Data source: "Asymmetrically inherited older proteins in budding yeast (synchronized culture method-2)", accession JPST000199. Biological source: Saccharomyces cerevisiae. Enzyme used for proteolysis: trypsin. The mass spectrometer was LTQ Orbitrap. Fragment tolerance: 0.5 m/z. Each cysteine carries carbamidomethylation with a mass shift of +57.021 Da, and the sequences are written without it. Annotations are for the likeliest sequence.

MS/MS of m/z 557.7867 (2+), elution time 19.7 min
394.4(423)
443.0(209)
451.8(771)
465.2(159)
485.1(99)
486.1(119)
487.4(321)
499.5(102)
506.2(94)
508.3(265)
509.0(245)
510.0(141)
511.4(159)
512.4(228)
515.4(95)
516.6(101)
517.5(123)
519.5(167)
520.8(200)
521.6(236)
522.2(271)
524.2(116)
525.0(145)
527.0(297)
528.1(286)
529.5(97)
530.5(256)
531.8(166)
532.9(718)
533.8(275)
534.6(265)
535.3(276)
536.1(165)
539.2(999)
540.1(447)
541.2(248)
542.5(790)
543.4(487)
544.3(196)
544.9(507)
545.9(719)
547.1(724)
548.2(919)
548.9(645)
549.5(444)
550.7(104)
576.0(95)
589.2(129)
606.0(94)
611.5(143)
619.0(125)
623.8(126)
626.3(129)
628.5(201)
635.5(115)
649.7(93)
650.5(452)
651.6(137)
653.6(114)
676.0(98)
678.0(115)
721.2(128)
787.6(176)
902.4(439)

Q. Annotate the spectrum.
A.
* 487.4 = y4+
* 650.5 = y5+
* 787.6 = y6+
* 394.4 = y6++
* 902.4 = y7+
* 451.8 = y7++
* 628.5 = b5+
* 548.9 = p-H2O++
* 651.6 = y5+ M+1

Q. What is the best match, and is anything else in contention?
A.
  VIDHYTNPR: 0.98

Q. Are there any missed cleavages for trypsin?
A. No.